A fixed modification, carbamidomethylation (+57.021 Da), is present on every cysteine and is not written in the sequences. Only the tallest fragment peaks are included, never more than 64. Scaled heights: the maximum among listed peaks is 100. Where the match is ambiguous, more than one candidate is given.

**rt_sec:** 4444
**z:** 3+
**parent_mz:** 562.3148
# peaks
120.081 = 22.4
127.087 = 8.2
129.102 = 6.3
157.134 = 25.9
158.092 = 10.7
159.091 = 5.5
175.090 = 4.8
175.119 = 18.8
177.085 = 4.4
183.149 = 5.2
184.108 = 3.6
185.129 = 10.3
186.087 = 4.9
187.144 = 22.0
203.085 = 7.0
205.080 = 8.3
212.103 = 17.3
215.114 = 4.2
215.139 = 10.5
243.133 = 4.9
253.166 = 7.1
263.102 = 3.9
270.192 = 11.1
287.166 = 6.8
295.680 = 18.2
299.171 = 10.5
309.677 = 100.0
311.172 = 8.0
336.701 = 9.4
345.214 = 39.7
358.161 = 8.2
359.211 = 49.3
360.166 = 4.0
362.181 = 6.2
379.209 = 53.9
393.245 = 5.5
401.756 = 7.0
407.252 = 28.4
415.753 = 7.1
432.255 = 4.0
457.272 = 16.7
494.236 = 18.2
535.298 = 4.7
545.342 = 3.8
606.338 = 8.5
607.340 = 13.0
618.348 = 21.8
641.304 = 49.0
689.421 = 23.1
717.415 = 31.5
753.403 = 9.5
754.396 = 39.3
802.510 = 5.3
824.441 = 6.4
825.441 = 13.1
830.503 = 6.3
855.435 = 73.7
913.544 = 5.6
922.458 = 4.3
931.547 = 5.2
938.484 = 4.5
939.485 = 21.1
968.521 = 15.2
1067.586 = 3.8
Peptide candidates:
1. LRHPNVITIFDFGR (99%)
Mods: none
Formula: C78H121N23O19
Calculated monoisotopic mass: 1683.9209 Da
Precursor error: +1.0 ppm
Intensity explained: 66%
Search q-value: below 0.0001
Protein: non-specific serine/threonine protein kinase (MXAN_3338, Q1D736)
Measured neutral mass: 1683.923 Da
Fragment annotation: 175.119 (y1) | 379.209 (y3) | 494.236 (y4) | 641.304 (y5) | 855.435 (y7) | 968.521 (y8) | 1067.586 (y9) | 270.192 (b2) | 407.252 (b3) | 618.348 (b5) | 309.677 (b5++) | 717.415 (b6) | 359.211 (b6++) | 830.503 (b7) | 415.753 (b7++) | 931.547 (b8) | 158.092 (y1-NH3) | 215.114 (y2-NH3) | 362.181 (y3-NH3) | 253.166 (b2-NH3) | 127.087 (b2-NH3++) | 913.544 (b8-H2O) | 457.272 (b8-H2O++) | 689.421 (a6) | 184.108 (int. PN-CO) | 187.144 (int. IT-CO) | 212.103 (int. PN) | 215.139 (int. IT) | 263.102 (int. FD) | 311.172 (int. PNV) | 120.081 (imm. F)
Probably co-isolated: ALNAFANVFR (2+, m/z 561.81): 185.129 (b2) | 299.171 (b3) | 535.298 (y4) | 606.338 (y5) | 753.403 (y6) | 824.441 (y7) | 938.484 (y8)

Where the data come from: The sample comes from Myxococcus xanthus DK 1622. The sample: strain: DK1622 derivative. Digested with trypsin. Mass spectrometer: Q Exactive.